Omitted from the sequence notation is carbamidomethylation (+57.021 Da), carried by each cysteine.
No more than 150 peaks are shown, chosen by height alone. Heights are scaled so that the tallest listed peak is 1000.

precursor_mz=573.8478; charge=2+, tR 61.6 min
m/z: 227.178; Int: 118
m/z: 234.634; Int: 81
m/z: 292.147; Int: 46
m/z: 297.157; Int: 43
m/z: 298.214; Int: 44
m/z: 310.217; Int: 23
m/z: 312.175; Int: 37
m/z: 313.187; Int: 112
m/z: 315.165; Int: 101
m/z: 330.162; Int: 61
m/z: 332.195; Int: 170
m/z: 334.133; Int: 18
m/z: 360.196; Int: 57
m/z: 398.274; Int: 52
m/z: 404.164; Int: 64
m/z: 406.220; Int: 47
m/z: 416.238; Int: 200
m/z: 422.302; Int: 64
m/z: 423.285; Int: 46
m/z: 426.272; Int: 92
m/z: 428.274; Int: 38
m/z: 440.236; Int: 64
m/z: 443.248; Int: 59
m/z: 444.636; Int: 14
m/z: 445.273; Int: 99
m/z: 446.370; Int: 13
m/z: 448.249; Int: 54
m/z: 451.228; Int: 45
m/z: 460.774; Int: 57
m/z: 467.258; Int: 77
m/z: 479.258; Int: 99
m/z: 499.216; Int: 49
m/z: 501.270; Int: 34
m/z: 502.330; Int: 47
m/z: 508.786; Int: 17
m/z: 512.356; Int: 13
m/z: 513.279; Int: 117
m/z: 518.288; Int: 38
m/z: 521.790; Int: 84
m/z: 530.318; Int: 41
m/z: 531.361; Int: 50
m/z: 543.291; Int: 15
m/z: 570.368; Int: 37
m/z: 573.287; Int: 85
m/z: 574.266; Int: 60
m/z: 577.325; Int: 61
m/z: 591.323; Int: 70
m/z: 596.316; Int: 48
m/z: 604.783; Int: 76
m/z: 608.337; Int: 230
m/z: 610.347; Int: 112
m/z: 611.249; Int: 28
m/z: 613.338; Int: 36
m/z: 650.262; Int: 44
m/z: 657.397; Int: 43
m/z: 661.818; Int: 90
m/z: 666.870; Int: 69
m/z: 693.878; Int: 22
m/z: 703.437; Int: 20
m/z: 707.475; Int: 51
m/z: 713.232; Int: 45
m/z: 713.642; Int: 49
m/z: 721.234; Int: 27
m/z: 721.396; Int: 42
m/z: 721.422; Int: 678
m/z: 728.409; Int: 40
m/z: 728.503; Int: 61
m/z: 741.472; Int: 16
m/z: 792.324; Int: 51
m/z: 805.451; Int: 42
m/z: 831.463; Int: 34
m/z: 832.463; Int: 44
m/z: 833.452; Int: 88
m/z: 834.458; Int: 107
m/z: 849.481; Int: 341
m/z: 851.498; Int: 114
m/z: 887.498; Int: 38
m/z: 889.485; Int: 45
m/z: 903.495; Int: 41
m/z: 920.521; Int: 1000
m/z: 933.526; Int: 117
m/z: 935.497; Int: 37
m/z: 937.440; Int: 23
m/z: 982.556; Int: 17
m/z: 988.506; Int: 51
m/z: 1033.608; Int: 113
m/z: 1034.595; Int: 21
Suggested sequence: LLAQIYLNAK, 0.99
Elemental formula: C54H91N13O14; Calculated mass: 1145.6808 Da; Error: +0.2 ppm; Share of listed intensity explained: 48%; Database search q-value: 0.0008
Fragment annotation:
m/z 227.18: b2
m/z 298.21: b3
m/z 313.19: int LAQ
m/z 315.17: y3-NH3
m/z 332.20: y3
m/z 398.27: a4
m/z 426.27: b4
m/z 445.27: y4
m/z 460.77: y8^2
m/z 508.79: y9-NH3^2
m/z 591.32: y5-NH3
m/z 608.34: y5
m/z 721.42: y6
m/z 832.46: y7-NH3
m/z 849.48: y7
m/z 903.50: y8-NH3
m/z 920.52: y8
m/z 982.56: b9-H2O
m/z 1033.61: y9

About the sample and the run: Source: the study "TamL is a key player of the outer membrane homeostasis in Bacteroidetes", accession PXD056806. The sample originates from Flavobacterium johnsoniae. The sample: medium: CYE medium. The peptides come from proteins digested with trypsin. Instrument for these spectra: timsTOF Pro.